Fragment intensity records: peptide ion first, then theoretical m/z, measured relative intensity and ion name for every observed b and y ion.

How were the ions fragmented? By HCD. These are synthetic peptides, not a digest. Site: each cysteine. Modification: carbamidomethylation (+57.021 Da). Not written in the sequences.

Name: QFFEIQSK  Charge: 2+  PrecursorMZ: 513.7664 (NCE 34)
- x: 147.113 i: 0.42 assignment: y1
- x: 234.145 i: 0.87 assignment: y2
- x: 276.134 i: 0.10 assignment: b2
- x: 362.203 i: 0.50 assignment: y3
- x: 376.203 i: 0.04 assignment: y6++
- x: 423.203 i: 0.05 assignment: b3
- x: 475.287 i: 0.99 assignment: y4
- x: 604.330 i: 0.73 assignment: y5
- x: 751.398 i: 1.00 assignment: y6
- x: 880.420 i: 0.04 assignment: b7
- x: 898.467 i: 0.09 assignment: y7

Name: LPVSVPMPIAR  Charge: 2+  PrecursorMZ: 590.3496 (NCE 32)
- x: 175.119 i: 0.38 assignment: y1
- x: 211.144 i: 0.32 assignment: b2
- x: 246.156 i: 0.01 assignment: y2
- x: 294.170 i: 0.02 assignment: y5++
- x: 310.213 i: 0.12 assignment: b3
- x: 359.240 i: 0.01 assignment: y3
- x: 392.231 i: 0.02 assignment: y7++
- x: 397.245 i: 0.07 assignment: b4
- x: 456.293 i: 0.03 assignment: y4
- x: 533.807 i: 0.06 assignment: y10++
- x: 587.333 i: 0.02 assignment: y5
- x: 593.366 i: 0.01 assignment: b6
- x: 684.386 i: 1.00 assignment: y6
- x: 783.455 i: 0.07 assignment: y7
- x: 870.487 i: 0.45 assignment: y8
- x: 969.555 i: 0.06 assignment: y9
- x: 1066.608 i: 0.04 assignment: y10

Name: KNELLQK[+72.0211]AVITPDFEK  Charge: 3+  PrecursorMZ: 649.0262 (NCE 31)
- x: 147.113 i: 1.00 assignment: y1
- x: 243.145 i: 0.25 assignment: b2
- x: 372.188 i: 0.05 assignment: b3
- x: 425.221 i: 0.06 assignment: y7++
- x: 463.769 i: 0.10 assignment: b7++
- x: 499.287 i: 0.03 assignment: b8++
- x: 538.251 i: 0.05 assignment: y4
- x: 598.356 i: 0.12 assignment: b5
- x: 635.304 i: 0.32 assignment: y5
- x: 726.414 i: 0.03 assignment: b6
- x: 736.351 i: 0.22 assignment: y6
- x: 849.435 i: 0.22 assignment: y7
- x: 948.504 i: 0.11 assignment: y8
- x: 997.568 i: 0.09 assignment: b8
- x: 1019.541 i: 0.07 assignment: y9
- x: 1096.636 i: 0.06 assignment: b9
- x: 1209.720 i: 0.01 assignment: b10
- x: 1219.657 i: 0.01 assignment: y10

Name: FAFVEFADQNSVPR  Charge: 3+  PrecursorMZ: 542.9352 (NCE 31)
- x: 136.589 i: 0.01 assignment: y2++
- x: 175.119 i: 0.22 assignment: y1
- x: 219.113 i: 0.80 assignment: b2
- x: 272.172 i: 1.00 assignment: y2
- x: 350.690 i: 0.03 assignment: y6++
- x: 366.181 i: 0.36 assignment: b3
- x: 371.240 i: 0.22 assignment: y3
- x: 443.723 i: 0.03 assignment: y8++
- x: 458.272 i: 0.50 assignment: y4
- x: 465.250 i: 0.10 assignment: b4
- x: 517.257 i: 0.01 assignment: y9++
- x: 572.315 i: 0.68 assignment: y5
- x: 594.292 i: 0.21 assignment: b5
- x: 631.312 i: 0.04 assignment: y11++
- x: 700.374 i: 0.18 assignment: y6
- x: 741.361 i: 0.11 assignment: b6
- x: 812.398 i: 0.05 assignment: b7
- x: 815.401 i: 0.20 assignment: y7
- x: 886.438 i: 0.11 assignment: y8
- x: 927.425 i: 0.01 assignment: b8
- x: 1033.506 i: 0.01 assignment: y9
- x: 1055.483 i: 0.02 assignment: b9
- x: 1162.549 i: 0.05 assignment: y10

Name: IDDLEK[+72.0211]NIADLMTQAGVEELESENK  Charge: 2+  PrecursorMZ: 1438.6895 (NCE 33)
- x: 261.156 i: 0.62 assignment: y2
- x: 344.145 i: 1.00 assignment: b3
- x: 477.230 i: 0.48 assignment: y4
- x: 586.272 i: 0.44 assignment: b5
- x: 606.273 i: 0.39 assignment: y5
- x: 719.357 i: 0.78 assignment: y6
- x: 848.400 i: 0.54 assignment: y7
- x: 900.431 i: 0.83 assignment: b7
- x: 977.442 i: 0.74 assignment: y8
- x: 1133.532 i: 0.35 assignment: y10
- x: 1204.569 i: 0.70 assignment: y11
- x: 1564.716 i: 0.38 assignment: y14

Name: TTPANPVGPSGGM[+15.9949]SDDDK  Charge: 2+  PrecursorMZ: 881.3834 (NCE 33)
- x: 147.113 i: 0.09 assignment: y1
- x: 203.103 i: 0.10 assignment: b2
- x: 262.140 i: 0.15 assignment: y2
- x: 371.193 i: 0.06 assignment: b4
- x: 541.209 i: 0.06 assignment: y11++
- x: 639.269 i: 0.19 assignment: y13++
- x: 780.336 i: 0.15 assignment: y16++
- x: 783.283 i: 0.12 assignment: y7
- x: 840.304 i: 0.11 assignment: y8
- x: 1024.389 i: 0.57 assignment: y10
- x: 1081.410 i: 1.00 assignment: y11
- x: 1180.479 i: 0.13 assignment: y12
- x: 1277.531 i: 0.92 assignment: y13
- x: 1391.574 i: 0.09 assignment: y14
- x: 1559.664 i: 0.08 assignment: y16

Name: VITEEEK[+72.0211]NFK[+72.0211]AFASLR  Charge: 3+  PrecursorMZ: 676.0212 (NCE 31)
- x: 175.119 i: 0.45 assignment: y1
- x: 213.160 i: 0.28 assignment: b2
- x: 288.203 i: 0.10 assignment: y2
- x: 314.207 i: 0.20 assignment: b3
- x: 375.235 i: 0.25 assignment: y3
- x: 432.751 i: 0.07 assignment: y7++
- x: 446.272 i: 0.40 assignment: y4
- x: 506.285 i: 0.08 assignment: y8++
- x: 593.341 i: 0.48 assignment: y5
- x: 663.364 i: 0.02 assignment: y10++
- x: 664.378 i: 1.00 assignment: y6
- x: 701.335 i: 0.07 assignment: b6
- x: 717.362 i: 0.06 assignment: b11++
- x: 792.407 i: 0.05 assignment: y12++
- x: 826.414 i: 0.03 assignment: b13++
- x: 864.494 i: 0.16 assignment: y7
- x: 901.451 i: 0.06 assignment: b7
- x: 907.452 i: 0.03 assignment: y14++
- x: 1011.562 i: 0.15 assignment: y8
- x: 1125.605 i: 0.20 assignment: y9
- x: 1162.563 i: 0.34 assignment: b9
- x: 1433.716 i: 0.06 assignment: b11
- x: 1583.806 i: 0.05 assignment: y12

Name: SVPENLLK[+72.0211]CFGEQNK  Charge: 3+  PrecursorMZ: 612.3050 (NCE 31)
- x: 131.081 i: 0.07 assignment: y2++
- x: 147.113 i: 0.77 assignment: y1
- x: 187.108 i: 0.87 assignment: b2
- x: 195.111 i: 0.01 assignment: y3++
- x: 261.156 i: 0.18 assignment: y2
- x: 361.677 i: 0.04 assignment: y6++
- x: 389.214 i: 0.30 assignment: y3
- x: 518.257 i: 0.16 assignment: y4
- x: 575.278 i: 1.00 assignment: y5
- x: 640.330 i: 0.22 assignment: b6
- x: 654.834 i: 0.06 assignment: y10++
- x: 659.329 i: 0.04 assignment: b11++
- x: 722.347 i: 0.62 assignment: y6
- x: 723.850 i: 0.05 assignment: b12++
- x: 753.414 i: 0.01 assignment: b7
- x: 824.904 i: 0.03 assignment: y13++
- x: 844.901 i: 0.16 assignment: b14++

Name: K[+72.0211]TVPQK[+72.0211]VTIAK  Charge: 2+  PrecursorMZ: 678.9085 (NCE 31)
- x: 147.113 i: 0.08 assignment: y1
- x: 218.150 i: 0.14 assignment: y2
- x: 302.171 i: 0.37 assignment: b2
- x: 331.234 i: 0.05 assignment: y3
- x: 401.239 i: 0.31 assignment: b3
- x: 413.737 i: 0.03 assignment: b6++
- x: 430.266 i: 0.02 assignment: y7++
- x: 432.282 i: 0.08 assignment: y4
- x: 463.271 i: 0.01 assignment: b7++
- x: 478.792 i: 0.30 assignment: y8++
- x: 513.795 i: 0.01 assignment: b8++
- x: 528.327 i: 0.06 assignment: y9++
- x: 531.350 i: 0.06 assignment: y5
- x: 570.337 i: 0.01 assignment: b9++
- x: 626.351 i: 0.07 assignment: b5
- x: 731.466 i: 0.10 assignment: y6
- x: 826.467 i: 0.01 assignment: b6
- x: 859.525 i: 0.04 assignment: y7
- x: 925.535 i: 0.01 assignment: b7
- x: 956.578 i: 1.00 assignment: y8
- x: 1055.646 i: 0.20 assignment: y9
- x: 1156.694 i: 0.07 assignment: y10

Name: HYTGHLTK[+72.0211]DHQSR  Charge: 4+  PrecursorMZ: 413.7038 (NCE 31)
- x: 175.119 i: 0.56 assignment: y1
- x: 262.151 i: 0.38 assignment: y2
- x: 264.138 i: 0.10 assignment: y4++
- x: 298.632 i: 0.99 assignment: b5++
- x: 301.130 i: 0.24 assignment: b2
- x: 390.210 i: 0.59 assignment: y3
- x: 398.539 i: 0.50 assignment: y9+++
- x: 402.177 i: 0.05 assignment: b3
- x: 405.698 i: 0.08 assignment: b7++
- x: 417.546 i: 0.06 assignment: y10+++
- x: 421.535 i: 0.18 assignment: b10+++
- x: 459.199 i: 0.38 assignment: b4
- x: 464.221 i: 0.16 assignment: b11+++
- x: 472.233 i: 0.56 assignment: y7++
- x: 505.583 i: 0.10 assignment: y12+++
- x: 527.268 i: 0.03 assignment: y4
- x: 528.775 i: 0.61 assignment: y8++
- x: 596.258 i: 0.17 assignment: b5
- x: 597.305 i: 0.13 assignment: y9++
- x: 625.815 i: 0.16 assignment: y10++
- x: 642.295 i: 1.00 assignment: y5
- x: 842.411 i: 0.03 assignment: y6
- x: 943.459 i: 0.09 assignment: y7

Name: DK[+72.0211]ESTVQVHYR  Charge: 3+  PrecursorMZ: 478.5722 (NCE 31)
- x: 175.119 i: 1.00 assignment: y1
- x: 238.124 i: 0.07 assignment: y3++
- x: 316.150 i: 0.44 assignment: b2
- x: 338.182 i: 0.43 assignment: y2
- x: 351.688 i: 0.04 assignment: y5++
- x: 366.674 i: 0.04 assignment: b6++
- x: 445.193 i: 0.13 assignment: b3
- x: 451.746 i: 0.04 assignment: y7++
- x: 475.241 i: 0.48 assignment: y3
- x: 495.262 i: 0.18 assignment: y8++
- x: 559.783 i: 0.13 assignment: y9++
- x: 574.310 i: 0.17 assignment: y4
- x: 702.368 i: 0.30 assignment: y5
- x: 801.437 i: 0.10 assignment: y6
- x: 902.484 i: 0.01 assignment: y7